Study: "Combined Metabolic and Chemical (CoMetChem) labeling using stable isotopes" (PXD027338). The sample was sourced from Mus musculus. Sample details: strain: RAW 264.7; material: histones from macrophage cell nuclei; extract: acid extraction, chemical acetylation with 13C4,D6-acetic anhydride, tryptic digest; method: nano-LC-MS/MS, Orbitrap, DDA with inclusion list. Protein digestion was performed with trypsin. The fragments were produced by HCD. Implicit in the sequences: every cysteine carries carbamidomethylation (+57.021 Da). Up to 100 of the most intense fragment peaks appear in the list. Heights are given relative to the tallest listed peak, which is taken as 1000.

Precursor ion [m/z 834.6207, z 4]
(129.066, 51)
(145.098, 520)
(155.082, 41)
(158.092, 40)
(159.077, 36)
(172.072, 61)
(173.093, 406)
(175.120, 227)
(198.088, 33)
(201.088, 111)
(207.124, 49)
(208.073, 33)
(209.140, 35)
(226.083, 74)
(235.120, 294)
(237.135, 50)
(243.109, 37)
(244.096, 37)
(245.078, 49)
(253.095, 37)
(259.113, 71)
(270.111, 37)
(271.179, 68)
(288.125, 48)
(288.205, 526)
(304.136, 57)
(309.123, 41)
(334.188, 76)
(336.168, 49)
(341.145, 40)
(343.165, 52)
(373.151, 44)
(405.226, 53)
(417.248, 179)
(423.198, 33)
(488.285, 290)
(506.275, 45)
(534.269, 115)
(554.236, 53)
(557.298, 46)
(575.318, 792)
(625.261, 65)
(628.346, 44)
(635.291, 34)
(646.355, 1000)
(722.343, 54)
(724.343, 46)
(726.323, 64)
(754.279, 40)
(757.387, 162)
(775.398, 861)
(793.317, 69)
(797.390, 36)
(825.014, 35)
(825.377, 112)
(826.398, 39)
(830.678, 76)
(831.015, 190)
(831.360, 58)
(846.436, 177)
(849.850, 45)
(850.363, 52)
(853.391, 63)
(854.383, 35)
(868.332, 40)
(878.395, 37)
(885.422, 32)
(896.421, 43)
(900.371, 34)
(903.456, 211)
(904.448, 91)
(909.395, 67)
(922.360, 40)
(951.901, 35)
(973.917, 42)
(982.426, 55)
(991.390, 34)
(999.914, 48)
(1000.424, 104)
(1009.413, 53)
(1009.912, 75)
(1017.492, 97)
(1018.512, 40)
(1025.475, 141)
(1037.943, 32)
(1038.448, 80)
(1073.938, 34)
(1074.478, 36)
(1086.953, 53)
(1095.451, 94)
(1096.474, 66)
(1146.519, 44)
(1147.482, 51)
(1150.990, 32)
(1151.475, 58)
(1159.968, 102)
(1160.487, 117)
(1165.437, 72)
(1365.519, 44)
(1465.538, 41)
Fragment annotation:
| m/z | ion |
|---|---|
| 646.355 | y6 |
| 775.398 | y7 |
| 575.318 | y5 |
| 288.205 | y2 |
| 145.098 | a2 |
| 173.093 | b2 |
| 235.120 | internal PH |
| 488.285 | y4 |
| 175.120 | y1 |
| 903.456 | y9 |
| 831.015 | b23³⁺ isotope |
| 417.248 | y3 |
| 846.436 | y8 |
| 757.387 | y7-H2O |
| 1025.475 | b10 |
| 534.269 | internal PHVAE |
| 201.088 | internal AE |
| 1159.968 | b21²⁺ |
| 1017.492 | y10 |
| 1095.451 | b20²⁺ |
| 334.188 | internal PHV |
| 830.678 | b23³⁺ |
| 226.083 | internal EN-H2O |
| 271.179 | y2-NH3 |
| 909.395 | b17²⁺ |
| 726.323 | b7 |
| 172.072 | internal NG |
| 1151.475 | b21-NH3²⁺ |
| 304.136 | b3 |
| 982.426 | y27³⁺ |
| 405.226 | internal PHVA |
| 1086.953 | b20-NH3²⁺ |
| 1147.482 | y21-NH3²⁺ |
| 129.066 | internal GA |
| 237.135 | internal HV |
| 207.124 | internal PH-CO |
| 336.168 | internal TPH |
| 245.078 | internal DE |
| 557.298 | y5-H2O |
| 628.346 | y6-H2O |
| 373.151 | b4-H2O |
| 896.421 | b9 |
| 973.917 | b18²⁺ |
| 155.082 | b2-H2O |
| 158.092 | y1-NH3 |
| 243.109 | internal NGA |
| 244.096 | internal EN |
| 253.095 | internal HD |
| 159.077 | internal AS |
| 209.140 | internal HV-CO |
| 423.198 | internal STPH |
| 1037.943 | b19²⁺ |
| 1150.990 | b21-H2O²⁺ |
Proposed peptide: TAMSTPHVAEPAENEHDEQDENGAEASAELR 99%
Modified residues: none | Chemical formula: C134H207N41O57S | Theoretical neutral mass: 3334.4280 Da | Error: +7.7 ppm | Backbone bonds with an ion: 20 of 30 | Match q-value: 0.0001 | Protein: Moesin (Msn, P26041) | Location: 465-495 | Order not fixed by the main ion series: T1-A2, T5-H7, V8-A9, P11-D17